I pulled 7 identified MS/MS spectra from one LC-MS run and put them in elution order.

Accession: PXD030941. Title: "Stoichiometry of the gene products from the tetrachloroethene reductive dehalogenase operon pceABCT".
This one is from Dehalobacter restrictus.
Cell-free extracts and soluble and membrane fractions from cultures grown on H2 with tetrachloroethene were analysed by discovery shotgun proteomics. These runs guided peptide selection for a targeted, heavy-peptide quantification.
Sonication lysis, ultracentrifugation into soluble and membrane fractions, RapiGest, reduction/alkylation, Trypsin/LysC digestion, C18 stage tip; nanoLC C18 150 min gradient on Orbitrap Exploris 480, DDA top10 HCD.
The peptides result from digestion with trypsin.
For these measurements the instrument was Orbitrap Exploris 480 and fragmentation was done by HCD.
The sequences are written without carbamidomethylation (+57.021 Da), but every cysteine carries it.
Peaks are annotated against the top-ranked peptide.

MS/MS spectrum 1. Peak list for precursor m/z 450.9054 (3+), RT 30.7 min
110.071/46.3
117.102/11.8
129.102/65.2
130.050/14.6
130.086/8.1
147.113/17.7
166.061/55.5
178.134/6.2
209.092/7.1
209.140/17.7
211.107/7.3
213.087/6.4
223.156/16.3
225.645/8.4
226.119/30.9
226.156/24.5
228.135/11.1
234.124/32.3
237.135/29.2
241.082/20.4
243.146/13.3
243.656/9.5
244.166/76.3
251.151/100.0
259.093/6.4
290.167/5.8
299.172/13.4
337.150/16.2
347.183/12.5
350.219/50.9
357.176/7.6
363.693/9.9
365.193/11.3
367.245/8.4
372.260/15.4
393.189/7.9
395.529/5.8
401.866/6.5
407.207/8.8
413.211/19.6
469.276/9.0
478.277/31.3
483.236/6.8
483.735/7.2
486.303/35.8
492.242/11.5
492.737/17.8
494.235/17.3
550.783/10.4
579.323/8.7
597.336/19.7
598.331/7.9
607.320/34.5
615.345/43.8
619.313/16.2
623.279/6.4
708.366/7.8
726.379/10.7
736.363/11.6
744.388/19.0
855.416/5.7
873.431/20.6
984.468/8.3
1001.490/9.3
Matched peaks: [(147.11, "y1 +K"), (244.17, "y2 +P"), (372.26, "y3 +K"), (486.30, "y4 +N"), (243.66, "y4^2"), (615.35, "y5 +E"), (744.39, "y6 +E"), (873.43, "y7 +E"), (1001.49, "y8 +Q"), (550.78, "y9^2 +V"), (619.31, "y10^2 +H"), (413.21, "y10^3"), (251.15, "b2 +IH"), (350.22, "b3 +V"), (478.28, "b4 +Q"), (607.32, "b5 +E"), (736.36, "b6 +E"), (129.10, "y1-18"), (130.09, "y1-17"), (226.16, "y2-18"), (469.28, "y4-17"), (597.34, "y5-18"), (299.17, "y5-18^2"), (726.38, "y6-18"), (363.69, "y6-18^2"), (855.42, "y7-18"), (984.47, "y8-17"), (492.24, "y8-18^2"), (492.74, "y8-17^2"), (223.16, "a2"), (579.32, "a5"), (708.37, "a6"), (209.14, "internal-HV-28"), (228.14, "internal-VQ"), (237.14, "internal-HV"), (241.08, "internal-EE-18"), (243.15, "internal-NK"), (259.09, "internal-EE"), (357.18, "internal-VQE"), (365.19, "internal-HVQ"), (494.24, "internal-HVQE"), (110.07, "Imm-H")]
Assignment: IHVQEEENKPK
Confidence in the match: 99%
Precursor error: +0.3 ppm
Matched intensity: 77%
Protein match: Aspartokinase (dapG, A0A857DH77)
Organism: Dehalobacter restrictus
Order not shown by the fragments: none

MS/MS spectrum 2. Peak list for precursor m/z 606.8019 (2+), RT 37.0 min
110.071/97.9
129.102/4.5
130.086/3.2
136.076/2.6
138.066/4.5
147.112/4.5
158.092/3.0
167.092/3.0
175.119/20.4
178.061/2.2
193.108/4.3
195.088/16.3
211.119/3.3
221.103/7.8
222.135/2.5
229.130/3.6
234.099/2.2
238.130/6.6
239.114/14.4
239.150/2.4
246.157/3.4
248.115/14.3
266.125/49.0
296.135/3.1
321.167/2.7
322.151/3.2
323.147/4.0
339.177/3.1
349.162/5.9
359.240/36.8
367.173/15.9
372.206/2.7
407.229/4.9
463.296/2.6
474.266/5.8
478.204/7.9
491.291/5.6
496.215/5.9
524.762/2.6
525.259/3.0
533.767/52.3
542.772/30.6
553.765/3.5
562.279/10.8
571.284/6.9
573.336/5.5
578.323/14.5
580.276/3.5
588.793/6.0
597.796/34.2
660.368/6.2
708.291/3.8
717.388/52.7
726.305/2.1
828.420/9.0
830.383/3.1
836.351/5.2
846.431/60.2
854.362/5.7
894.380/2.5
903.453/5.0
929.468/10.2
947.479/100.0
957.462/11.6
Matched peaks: [(175.12, "y1 +R"), (246.16, "y2 +A"), (359.24, "y3 +L"), (474.27, "y4 +D"), (573.34, "y5 +V"), (660.37, "y6 +S"), (717.39, "y7 +G"), (846.43, "y8 +E"), (947.48, "y9 +T"), (542.77, "y10^2 +H"), (571.28, "y11^2 +G"), (266.13, "b3 +AGH"), (367.17, "b4 +T"), (496.22, "b5 +E"), (854.36, "b9"), (158.09, "y1-17"), (229.13, "y2-17"), (828.42, "y8-18"), (929.47, "y9-18"), (533.77, "y10-18^2"), (562.28, "y11-18^2"), (248.12, "b3-18"), (349.16, "b4-18"), (478.20, "b5-18"), (836.35, "b9-18"), (238.13, "a3"), (339.18, "a4"), (597.80, "parent-18^2"), (167.09, "internal-GH-28"), (195.09, "internal-GH"), (211.12, "internal-HT-28"), (221.10, "internal-HT-18"), (239.11, "internal-HT"), (296.14, "internal-GHT"), (110.07, "Imm-H")]
Assignment: AGHTEGSVDLAR
Confidence in the match: 99%
Precursor error: -0.2 ppm
Matched intensity: 86%
Protein match: Riboflavin biosynthesis protein RibBA (ribBA, A0A857DHS9)
Organism: Dehalobacter restrictus
Order not shown by the fragments: none

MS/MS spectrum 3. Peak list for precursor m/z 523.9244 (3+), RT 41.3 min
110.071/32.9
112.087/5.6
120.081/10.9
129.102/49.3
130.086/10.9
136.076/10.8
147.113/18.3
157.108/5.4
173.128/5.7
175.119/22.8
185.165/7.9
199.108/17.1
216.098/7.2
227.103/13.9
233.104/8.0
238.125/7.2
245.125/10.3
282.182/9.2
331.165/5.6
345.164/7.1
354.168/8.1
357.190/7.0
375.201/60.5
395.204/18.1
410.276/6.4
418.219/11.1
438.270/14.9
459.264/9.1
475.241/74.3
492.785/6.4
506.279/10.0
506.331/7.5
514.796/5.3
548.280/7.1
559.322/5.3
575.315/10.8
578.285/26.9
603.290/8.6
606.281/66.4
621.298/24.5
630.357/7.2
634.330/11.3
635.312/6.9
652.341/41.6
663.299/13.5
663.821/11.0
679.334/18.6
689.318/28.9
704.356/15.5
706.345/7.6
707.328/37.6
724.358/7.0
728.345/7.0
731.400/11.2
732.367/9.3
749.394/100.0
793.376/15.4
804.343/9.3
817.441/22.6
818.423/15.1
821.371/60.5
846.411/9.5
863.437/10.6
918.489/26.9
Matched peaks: [(147.11, "y1 +K"), (652.34, "y5"), (749.39, "y6 +P"), (375.20, "y6^2"), (863.44, "y7 +N"), (418.22, "b3 +RNF"), (475.24, "b4 +G"), (238.13, "b4^2"), (606.28, "b5 +M"), (707.33, "b6 +T"), (354.17, "b6^2"), (821.37, "b7 +N"), (129.10, "y1-18"), (130.09, "y1-17"), (634.33, "y5-18"), (635.31, "y5-17"), (732.37, "y6-17"), (846.41, "y7-17"), (689.32, "b6-18"), (345.16, "b6-18^2"), (804.34, "b7-17"), (578.29, "a5"), (679.33, "a6"), (793.38, "a7"), (199.11, "internal-PE-28"), (216.10, "internal-TN"), (227.10, "internal-PE"), (603.29, "internal-PEGYR"), (112.09, "Imm-R-17"), (120.08, "Imm-F"), (136.08, "Imm-Y")]
Assignment: RNFGMTNPEGYRK
Confidence in the match: 99%
Precursor error: -0.3 ppm
Matched intensity: 67%
Protein match: Acetyl-coenzyme A carboxylase carboxyl transferase subunit alpha (accA, A0A857DM99)
Organism: Dehalobacter restrictus
Order not shown by the fragments: R1-F3, E9-R12

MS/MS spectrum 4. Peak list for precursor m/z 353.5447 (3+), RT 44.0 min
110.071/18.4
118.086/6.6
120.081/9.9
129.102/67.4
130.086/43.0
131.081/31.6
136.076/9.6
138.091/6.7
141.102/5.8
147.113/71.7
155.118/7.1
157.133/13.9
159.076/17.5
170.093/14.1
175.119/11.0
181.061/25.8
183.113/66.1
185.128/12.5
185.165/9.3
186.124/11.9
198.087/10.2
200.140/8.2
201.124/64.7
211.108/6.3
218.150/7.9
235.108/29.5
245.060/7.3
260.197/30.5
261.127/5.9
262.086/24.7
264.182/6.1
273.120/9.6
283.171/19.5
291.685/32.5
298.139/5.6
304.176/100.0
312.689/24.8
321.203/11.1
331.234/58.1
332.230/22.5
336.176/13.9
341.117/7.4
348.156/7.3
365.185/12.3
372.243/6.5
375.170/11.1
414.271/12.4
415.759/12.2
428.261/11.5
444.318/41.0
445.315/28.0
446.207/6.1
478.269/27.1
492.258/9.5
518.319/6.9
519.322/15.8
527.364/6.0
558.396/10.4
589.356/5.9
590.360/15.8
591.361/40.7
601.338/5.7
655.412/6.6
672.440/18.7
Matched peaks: [(147.11, "y1 +K"), (332.23, "y3 +GK"), (445.32, "y4 +L"), (558.40, "y5 +L"), (672.44, "y6 +N"), (372.24, "y7^2 +A"), (415.76, "y8^2 +S"), (129.10, "y1-18"), (130.09, "y1-17"), (655.41, "y6-17"), (211.11, "b2-18"), (298.14, "b3-18"), (201.12, "a2"), (273.12, "internal-SAN")]
Assignment: EVSANLLGKK
Confidence in the match: 99%
Precursor error: -0.8 ppm
Matched intensity: 29%
Order not shown by the fragments: E1-V2, G8-K9

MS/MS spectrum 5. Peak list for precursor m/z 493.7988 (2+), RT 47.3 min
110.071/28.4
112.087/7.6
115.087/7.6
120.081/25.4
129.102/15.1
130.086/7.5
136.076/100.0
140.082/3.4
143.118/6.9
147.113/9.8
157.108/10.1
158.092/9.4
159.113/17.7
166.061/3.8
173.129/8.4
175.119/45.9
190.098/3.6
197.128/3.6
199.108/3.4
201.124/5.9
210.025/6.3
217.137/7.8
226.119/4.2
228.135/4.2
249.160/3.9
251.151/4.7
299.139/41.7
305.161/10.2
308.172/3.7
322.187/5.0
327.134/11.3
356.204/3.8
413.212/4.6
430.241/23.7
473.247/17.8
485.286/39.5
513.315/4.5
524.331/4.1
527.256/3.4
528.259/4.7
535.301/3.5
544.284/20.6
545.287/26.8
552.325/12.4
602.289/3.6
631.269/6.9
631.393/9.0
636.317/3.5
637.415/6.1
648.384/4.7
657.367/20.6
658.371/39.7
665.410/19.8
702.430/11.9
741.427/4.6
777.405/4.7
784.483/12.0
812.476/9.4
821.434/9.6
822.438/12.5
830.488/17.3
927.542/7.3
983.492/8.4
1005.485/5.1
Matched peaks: [(175.12, "y1 +R"), (322.19, "y2 +F"), (631.39, "y5 +PVL"), (702.43, "y6 +A"), (830.49, "y7 +Q"), (356.20, "b3 +RQA"), (552.33, "b5 +PV"), (665.41, "b6 +L"), (812.48, "b7 +F"), (157.11, "y1-18"), (158.09, "y1-17"), (305.16, "y2-17"), (535.30, "b5-17"), (648.38, "b6-17"), (524.33, "a5"), (637.42, "a6"), (784.48, "a7"), (485.29, "parent-17^2"), (112.09, "Imm-R-17"), (120.08, "Imm-F")]
Assignment: RQAPVLFR
Confidence in the match: 99%
Precursor error: +0.9 ppm
Matched intensity: 33%
Protein match: Pantothenate synthetase (panC, A0A857DFI1)
Organism: Dehalobacter restrictus
Order not shown by the fragments: P4-V5
Likely interfering peptide: MIIHPGQVEPSNR [z=3] - y4 473.25, y5 602.29, b7 777.41, y9 983.49

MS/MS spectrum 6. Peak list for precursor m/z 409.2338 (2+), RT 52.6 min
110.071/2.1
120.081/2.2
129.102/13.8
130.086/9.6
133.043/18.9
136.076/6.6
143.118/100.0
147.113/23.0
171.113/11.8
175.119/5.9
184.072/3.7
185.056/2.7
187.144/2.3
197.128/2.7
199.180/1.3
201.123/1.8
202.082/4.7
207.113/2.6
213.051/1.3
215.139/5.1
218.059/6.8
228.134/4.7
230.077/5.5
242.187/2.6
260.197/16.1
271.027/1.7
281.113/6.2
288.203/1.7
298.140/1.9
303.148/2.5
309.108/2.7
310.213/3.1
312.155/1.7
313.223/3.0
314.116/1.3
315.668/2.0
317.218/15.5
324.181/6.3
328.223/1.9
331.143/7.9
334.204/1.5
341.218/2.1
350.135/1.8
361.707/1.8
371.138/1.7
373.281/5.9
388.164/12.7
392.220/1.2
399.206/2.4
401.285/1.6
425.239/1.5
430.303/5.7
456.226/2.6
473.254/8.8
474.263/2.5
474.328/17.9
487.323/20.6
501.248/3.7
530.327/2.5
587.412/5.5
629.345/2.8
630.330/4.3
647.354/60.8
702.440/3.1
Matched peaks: [(147.11, "y1 +K"), (260.20, "y2 +L"), (317.22, "y3 +G"), (430.30, "y4 +L"), (487.32, "y5 +G"), (647.35, "y6 +C"), (324.18, "y6^2"), (171.11, "b2 +GI"), (331.14, "b3 +C"), (388.16, "b4 +G"), (501.25, "b5 +L"), (129.10, "y1-18"), (130.09, "y1-17"), (242.19, "y2-18"), (630.33, "y6-17"), (315.67, "y6-17^2"), (143.12, "a2"), (303.15, "a3"), (473.25, "a5"), (218.06, "internal-CG"), (228.13, "internal-GLG"), (341.22, "internal-GLGL"), (133.04, "Imm-C(cam)")]
Assignment: GICGLGLK
Confidence in the match: 99%
Precursor error: +0.4 ppm
Matched intensity: 73%
Protein match: Homocitrate synthase (nifV, A0A857DKU3)
Organism: Dehalobacter restrictus
Order not shown by the fragments: G1-I2
Likely interfering peptide: NDITLLK [z=2] - b2 230.08, y3 373.28, y4 474.33, y5 587.41, y6 702.44

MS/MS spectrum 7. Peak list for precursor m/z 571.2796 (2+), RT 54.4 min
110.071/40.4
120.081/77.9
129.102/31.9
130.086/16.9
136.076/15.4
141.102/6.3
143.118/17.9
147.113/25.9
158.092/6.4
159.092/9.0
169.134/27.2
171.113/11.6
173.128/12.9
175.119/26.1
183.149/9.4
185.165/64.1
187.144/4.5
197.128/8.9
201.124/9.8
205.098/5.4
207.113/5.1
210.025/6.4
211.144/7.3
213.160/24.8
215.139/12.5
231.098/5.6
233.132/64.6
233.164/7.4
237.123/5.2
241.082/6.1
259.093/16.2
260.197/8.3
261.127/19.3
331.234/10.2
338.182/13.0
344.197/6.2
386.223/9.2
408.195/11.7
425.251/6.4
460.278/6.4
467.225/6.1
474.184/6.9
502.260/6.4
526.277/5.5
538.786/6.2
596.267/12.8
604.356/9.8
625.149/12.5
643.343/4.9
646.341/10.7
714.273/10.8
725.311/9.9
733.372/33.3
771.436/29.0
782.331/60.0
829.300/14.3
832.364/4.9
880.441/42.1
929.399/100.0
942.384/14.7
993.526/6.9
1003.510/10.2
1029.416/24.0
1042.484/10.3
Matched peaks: [(175.12, "y1 +R"), (338.18, "y2 +Y"), (467.23, "y3 +E"), (596.27, "y4 +E"), (725.31, "y5 +E"), (782.33, "y6 +G"), (929.40, "y7 +F"), (1042.48, "y8 +L"), (213.16, "b2 +VL"), (158.09, "y1-17"), (185.17, "a2"), (120.08, "Imm-F"), (136.08, "Imm-Y")]
Assignment: VLFGEEEYR
Confidence in the match: 99%
Precursor error: -0.4 ppm
Matched intensity: 38%
Protein match: DegV family EDD domain-containing protein (GQ588_11935, A0A857DLL1)
Organism: Dehalobacter restrictus
Order not shown by the fragments: none
Likely interfering peptide: M(+15.99)LFSGEEALK [z=2] - y1 147.11, y2 260.20, b2 261.13, y3 331.23, b3 408.20, y4 460.28, y6 646.34, y7 733.37, y8 880.44, y9 993.53